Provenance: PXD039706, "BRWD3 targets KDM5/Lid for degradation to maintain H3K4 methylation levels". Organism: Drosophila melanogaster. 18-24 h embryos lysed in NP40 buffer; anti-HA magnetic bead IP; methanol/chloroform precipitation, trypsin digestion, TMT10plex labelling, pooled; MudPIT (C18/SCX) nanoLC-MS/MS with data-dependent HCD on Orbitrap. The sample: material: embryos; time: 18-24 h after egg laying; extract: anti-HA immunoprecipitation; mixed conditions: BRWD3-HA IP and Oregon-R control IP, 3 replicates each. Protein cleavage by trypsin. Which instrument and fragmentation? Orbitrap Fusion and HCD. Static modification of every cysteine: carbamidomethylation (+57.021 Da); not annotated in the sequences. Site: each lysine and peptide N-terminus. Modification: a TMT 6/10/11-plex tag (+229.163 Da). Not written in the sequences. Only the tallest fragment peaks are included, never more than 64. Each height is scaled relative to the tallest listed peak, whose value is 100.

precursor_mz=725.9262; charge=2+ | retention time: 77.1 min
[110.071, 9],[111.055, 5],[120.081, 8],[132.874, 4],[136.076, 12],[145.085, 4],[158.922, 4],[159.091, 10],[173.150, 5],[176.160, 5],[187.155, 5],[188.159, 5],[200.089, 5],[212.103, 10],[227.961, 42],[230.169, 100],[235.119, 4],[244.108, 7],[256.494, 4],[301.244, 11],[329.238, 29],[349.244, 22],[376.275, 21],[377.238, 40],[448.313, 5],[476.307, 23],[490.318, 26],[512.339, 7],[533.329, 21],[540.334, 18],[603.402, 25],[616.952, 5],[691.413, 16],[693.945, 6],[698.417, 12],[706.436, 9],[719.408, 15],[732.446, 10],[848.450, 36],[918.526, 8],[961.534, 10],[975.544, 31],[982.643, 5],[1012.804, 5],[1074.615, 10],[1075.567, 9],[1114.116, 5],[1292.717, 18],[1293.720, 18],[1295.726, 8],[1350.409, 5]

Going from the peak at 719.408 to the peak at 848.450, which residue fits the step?
They sit 129.042 apart, and that matches glutamate (E) (residue mass 129.043).

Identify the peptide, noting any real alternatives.
FVGWELNK - very strong

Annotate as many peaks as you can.
  376.275 y1
  490.318 y2
  603.402 y3
  732.446 y4
  918.526 y5
  975.544 y6
  1074.615 y7
  377.238 b1
  476.307 b2
  533.329 b3
  719.408 b4
  848.450 b5
  961.534 b6
  1075.567 b7
  349.244 a1
  448.313 a2
  691.413 a4
  244.108 internal GW
  120.081 F immonium
  159.091 W immonium
  230.169 cleaved tag

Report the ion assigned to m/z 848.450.
Peak at m/z 848.450, assigned b5: the first 5 residues (FVGWE), charge 1+.

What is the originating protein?
Ubiquitin-like modifier-activating enzyme ATG7 (Atg7, Q7JY94), residues 285 to 292.